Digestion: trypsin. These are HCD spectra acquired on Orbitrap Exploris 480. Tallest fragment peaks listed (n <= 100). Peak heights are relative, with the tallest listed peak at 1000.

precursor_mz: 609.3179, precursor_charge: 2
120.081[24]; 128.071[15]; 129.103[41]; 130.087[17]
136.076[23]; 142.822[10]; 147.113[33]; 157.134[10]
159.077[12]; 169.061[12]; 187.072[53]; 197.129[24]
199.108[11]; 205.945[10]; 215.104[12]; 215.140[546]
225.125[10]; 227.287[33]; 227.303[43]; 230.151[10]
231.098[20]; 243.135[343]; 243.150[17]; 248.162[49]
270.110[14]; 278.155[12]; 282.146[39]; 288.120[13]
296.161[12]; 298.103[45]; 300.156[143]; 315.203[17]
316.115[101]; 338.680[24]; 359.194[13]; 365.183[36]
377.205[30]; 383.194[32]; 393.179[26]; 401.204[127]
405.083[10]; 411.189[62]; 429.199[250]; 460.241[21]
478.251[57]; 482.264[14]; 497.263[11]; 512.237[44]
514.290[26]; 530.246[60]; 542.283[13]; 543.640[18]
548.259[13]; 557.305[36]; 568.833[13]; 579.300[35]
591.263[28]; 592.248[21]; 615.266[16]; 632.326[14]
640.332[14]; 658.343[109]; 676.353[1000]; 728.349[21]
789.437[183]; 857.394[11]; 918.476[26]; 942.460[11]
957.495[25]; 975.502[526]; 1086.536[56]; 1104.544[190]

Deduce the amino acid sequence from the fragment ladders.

The precursor ion (m/z 609.3179, charge 2+) has a neutral mass of 1216.621 Da.

y ladder, read from the C-terminal end, beginning with water plus a proton (19.018):
y1 147.113: +128.095 = K
y2 248.162: +101.049 = T
y3 377.205: +129.043 = E
y4 478.251: +101.046 = T
y5 579.300: +101.049 = T
y6 676.353: +97.053 = P
y7 789.437: +113.084 = L/I
y8 918.476: +129.039 = E
y9 975.502: +57.026 = G
y10 1104.544: +129.042 = E
Delta mass, final y ion to intact peptide (MH+): 113.08 = L/I

The b ions, taken from the N-terminus, build up from a proton (1.007):
b2 243.135: +242.128 = perhaps E + L/I, or K + N (order unknown)
b3 300.156: +57.021 = G
b4 429.199: +129.043 = E
b5 542.283: +113.084 = L/I

IEGEIPTTETK, calculated mass 1216.619 Da, is the peptide that was matched. The ladders do not distinguish L from I.

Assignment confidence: secure
Peak labels: 129.103 [y1-18], 130.087 [y1-17], 147.113 [y1], 159.077 [EG-28 internal], 169.061 [EG-18 internal], 187.072 [EG internal], 199.108 [PT internal], 215.140 [a2], 225.125 [b2-18], 230.151 [y2-18], 231.098 [TE internal], 243.135 [b2], 248.162 [y2], 282.146 [b3-18], 298.103 [EGE-18 internal], 300.156 [b3], 316.115 [EGE internal], 338.680 [y6(2+)], 359.194 [y3-18], 377.205 [y3], 401.204 [a4], 411.189 [b4-18], 429.199 [b4], 460.241 [y4-18], 478.251 [y4], 514.290 [a5], 530.246 [PTTET internal], 542.283 [b5], 579.300 [y5], 658.343 [y6-18], 676.353 [y6], 789.437 [y7], 918.476 [y8], 957.495 [y9-18], 975.502 [y9], 1086.536 [y10-18], 1104.544 [y10]